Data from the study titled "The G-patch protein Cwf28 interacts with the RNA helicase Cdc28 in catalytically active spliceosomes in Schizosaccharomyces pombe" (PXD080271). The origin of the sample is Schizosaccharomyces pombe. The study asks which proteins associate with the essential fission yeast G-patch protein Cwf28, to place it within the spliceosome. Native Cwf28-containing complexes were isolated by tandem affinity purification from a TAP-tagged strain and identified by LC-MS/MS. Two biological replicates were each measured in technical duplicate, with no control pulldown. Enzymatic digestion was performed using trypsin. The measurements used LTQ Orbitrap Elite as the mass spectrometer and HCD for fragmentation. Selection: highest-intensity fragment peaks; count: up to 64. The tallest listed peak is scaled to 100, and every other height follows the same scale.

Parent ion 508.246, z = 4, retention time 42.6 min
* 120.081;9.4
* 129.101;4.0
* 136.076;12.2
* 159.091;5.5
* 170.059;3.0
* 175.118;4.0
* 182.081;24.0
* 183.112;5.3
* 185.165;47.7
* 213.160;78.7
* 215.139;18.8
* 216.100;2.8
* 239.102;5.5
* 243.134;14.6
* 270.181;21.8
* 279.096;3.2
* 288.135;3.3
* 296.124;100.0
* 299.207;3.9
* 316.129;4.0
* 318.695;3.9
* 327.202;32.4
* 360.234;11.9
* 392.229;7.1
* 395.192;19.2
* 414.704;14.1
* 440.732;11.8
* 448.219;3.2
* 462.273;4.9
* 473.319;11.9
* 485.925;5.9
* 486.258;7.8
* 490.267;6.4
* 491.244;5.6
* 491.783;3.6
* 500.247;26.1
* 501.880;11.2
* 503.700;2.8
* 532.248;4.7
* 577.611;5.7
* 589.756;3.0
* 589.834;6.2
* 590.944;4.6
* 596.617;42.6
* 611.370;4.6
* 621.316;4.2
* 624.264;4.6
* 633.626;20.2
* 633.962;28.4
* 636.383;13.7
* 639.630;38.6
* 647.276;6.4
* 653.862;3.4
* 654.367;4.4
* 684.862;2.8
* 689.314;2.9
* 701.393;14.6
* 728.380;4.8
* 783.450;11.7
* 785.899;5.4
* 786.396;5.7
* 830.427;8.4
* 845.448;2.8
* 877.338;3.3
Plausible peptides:
1. IEGC[Carbamidomethyl]DSKEEAQFYLGKR (99%)
Molecular formula: C87H136N24O30S; Intensity explained: 31%; Cleavages seen: 12 of 16; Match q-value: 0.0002
Peak labels: [(120.081, "imm(F)"), (136.076, "imm(Y)"), (175.118, "y(1)"), (215.139, "a(2)"), (243.134, "b(2)"), (299.207, "internal-LGK"), (318.695, "y(5)(2+)"), (360.234, "y(3)"), (392.229, "y(6)(2+)"), (462.273, "internal-YLGK"), (473.319, "y(4)"), (485.925, "y(12)(3+)"), (486.258, "y(12)(3+)+i"), (491.783, "y(8)(2+)"), (577.611, "y(14)(3+)"), (596.617, "y(15)(3+)"), (624.264, "b(11)(2+)"), (636.383, "y(5)"), (639.630, "y(16)(3+)"), (684.862, "y(11)(2+)"), (728.380, "y(12)(2+)"), (783.450, "y(6)"), (785.899, "y(13)(2+)"), (786.396, "y(13)(2+)+i")]